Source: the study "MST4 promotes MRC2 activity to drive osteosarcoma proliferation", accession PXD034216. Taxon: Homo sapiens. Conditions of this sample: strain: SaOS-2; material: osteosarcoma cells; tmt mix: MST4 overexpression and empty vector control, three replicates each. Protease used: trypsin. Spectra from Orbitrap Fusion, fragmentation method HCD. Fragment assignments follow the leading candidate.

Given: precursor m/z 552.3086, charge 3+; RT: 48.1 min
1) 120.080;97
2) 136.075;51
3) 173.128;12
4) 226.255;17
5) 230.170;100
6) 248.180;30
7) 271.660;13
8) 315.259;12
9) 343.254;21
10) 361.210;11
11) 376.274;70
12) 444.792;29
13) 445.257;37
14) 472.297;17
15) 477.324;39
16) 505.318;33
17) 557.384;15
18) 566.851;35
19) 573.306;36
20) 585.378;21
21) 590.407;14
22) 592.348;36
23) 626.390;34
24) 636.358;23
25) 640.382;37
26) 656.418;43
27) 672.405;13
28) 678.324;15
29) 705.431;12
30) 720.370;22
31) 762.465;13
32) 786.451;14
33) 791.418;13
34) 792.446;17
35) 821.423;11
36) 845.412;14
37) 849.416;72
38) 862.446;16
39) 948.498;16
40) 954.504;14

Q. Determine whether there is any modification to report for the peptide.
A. Yes, list a TMT 6/10/11-plex tag on the N-terminus and carbamidomethylation on C8.

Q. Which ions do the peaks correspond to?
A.
| m/z | ion |
|---|---|
| 678.324 | y5 |
| 862.446 | y7 |
| 343.254 | b1 |
| 472.297 | b2 |
| 585.378 | b3 |
| 656.418 | b4 |
| 845.412 | y7-NH3 |
| 315.259 | a1 |
| 557.384 | a3 |
| 230.170 | tag ion |

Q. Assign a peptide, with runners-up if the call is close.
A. (+229.16)-IEIAHALC(+57.02)LTER
Confidence: secure, 99%
Competing matches: none in contention

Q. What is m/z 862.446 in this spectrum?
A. The peak at m/z 862.446 is y7: the last 7 residues (ALCLTER), charge 1+.

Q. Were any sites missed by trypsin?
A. The peptide contains none.

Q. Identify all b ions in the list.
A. b1, b2, b3 and b4.

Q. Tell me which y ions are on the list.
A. y5 and y7.